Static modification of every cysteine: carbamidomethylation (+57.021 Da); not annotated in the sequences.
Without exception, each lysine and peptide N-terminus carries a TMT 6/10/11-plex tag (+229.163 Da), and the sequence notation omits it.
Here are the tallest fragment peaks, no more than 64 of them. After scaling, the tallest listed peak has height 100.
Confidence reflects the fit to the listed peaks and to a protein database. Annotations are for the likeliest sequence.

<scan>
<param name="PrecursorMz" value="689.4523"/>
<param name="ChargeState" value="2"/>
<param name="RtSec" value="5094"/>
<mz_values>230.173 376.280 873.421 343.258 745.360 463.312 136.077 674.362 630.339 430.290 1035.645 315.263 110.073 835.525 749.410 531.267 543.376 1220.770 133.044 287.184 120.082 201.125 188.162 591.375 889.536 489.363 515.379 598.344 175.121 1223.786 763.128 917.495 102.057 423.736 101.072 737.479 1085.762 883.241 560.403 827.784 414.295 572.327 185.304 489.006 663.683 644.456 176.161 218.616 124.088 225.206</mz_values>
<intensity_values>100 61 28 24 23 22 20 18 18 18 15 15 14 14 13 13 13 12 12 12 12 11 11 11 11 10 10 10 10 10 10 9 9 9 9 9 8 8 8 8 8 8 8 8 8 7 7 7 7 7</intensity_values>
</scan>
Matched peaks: y1 +K (376.280), y2 +I (489.363), y3 +A (560.403), y5 +FQ (835.525), y7 +SL (1035.645), b1 +L (343.258), b2 +S (430.290), b3 +L (543.376), b6 +FQA (889.536), a1 (315.263), a3 (515.379), imm. Q (101.072), imm. F (120.082), intact tag (230.173)
Proposed peptides: {"LSLFQAIK": "secure"}
Molecular formula: C60[13C]8H114N12[15N]2O15
Calculated mass: 1376.8797 Da
Precursor error: +7.5 ppm
Bonds covered: 6 of 7
Protein match: Epiplakin (Eppk1, Q8R0W0)
Observed mass: 1376.890 Da
Probably mixed in: GEDVDQLITCIQSK, charge 3, m/z 688.71; its peaks: y2 (463.312), b3 (531.267), y3 (591.375), b4 (630.339), b5 (745.360), b6 (873.421)

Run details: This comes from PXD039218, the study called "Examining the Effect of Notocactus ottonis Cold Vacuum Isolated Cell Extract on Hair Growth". Digestion enzyme: trypsin. Fragment spectra were generated by HCD and measured on Q Exactive.